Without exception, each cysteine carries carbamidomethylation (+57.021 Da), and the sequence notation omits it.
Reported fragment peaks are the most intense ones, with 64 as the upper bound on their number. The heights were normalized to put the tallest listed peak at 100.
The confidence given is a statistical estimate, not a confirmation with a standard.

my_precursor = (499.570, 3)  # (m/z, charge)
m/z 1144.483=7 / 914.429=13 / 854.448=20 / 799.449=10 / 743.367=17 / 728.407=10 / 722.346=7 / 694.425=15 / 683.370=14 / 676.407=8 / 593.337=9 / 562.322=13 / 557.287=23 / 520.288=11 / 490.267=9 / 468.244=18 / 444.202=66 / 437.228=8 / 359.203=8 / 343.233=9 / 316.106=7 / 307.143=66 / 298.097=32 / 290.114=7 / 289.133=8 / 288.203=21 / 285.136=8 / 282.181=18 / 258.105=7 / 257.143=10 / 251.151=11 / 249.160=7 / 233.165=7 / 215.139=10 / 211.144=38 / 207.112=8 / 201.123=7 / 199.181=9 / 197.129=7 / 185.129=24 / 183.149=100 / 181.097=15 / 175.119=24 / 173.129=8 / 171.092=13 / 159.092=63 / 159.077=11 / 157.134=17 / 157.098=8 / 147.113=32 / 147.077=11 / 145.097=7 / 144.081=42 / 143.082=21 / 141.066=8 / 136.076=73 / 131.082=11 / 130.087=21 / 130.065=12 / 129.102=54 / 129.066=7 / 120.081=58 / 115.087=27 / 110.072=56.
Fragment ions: {"y1 +K": 147.113, "y2 +C": 307.143, "y3 +H": 444.202, "y4 +I": 557.287, "y5 +W": 743.367, "y7 +GN": 914.429, "y9 +DD": 1144.483, "b2 +PL": 211.144, "b3 +A": 282.181, "b5 +AD": 468.244, "y1-H2O": 129.102, "y1-NH3": 130.087, "y2-H2O": 289.133, "y2-NH3": 290.114, "a2": 183.149, "AA-CO internal": 115.087, "AA internal": 143.082, "LA-CO internal": 157.134, "LA internal": 185.129, "IH internal": 251.151, "HC internal": 298.097, "WIH internal": 437.228, "immonium H": 110.072, "immonium W": 159.092}
Best hit: PLAADDGNWIHCK
Confidence: firm, 99%
Chemical formula: C65H97N19O20S | Theoretical neutral mass: 1495.6878 Da | Explained intensity: 57% | Bond coverage: 10 of 12

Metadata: Species in the dataset: Spodoptera frugiperda and Trichoplusia ni. Recorded for this sample: strain: Sf21; material: cells; extract: tryptic peptides, high pH reversed-phase prefractionated; method: MaxQuant Andromeda peak list, HCD FTMS. Proteins were cut into peptides with trypsin. Peaks come from MaxQuant's processed lists, in which most multiply charged fragments are given as 1+.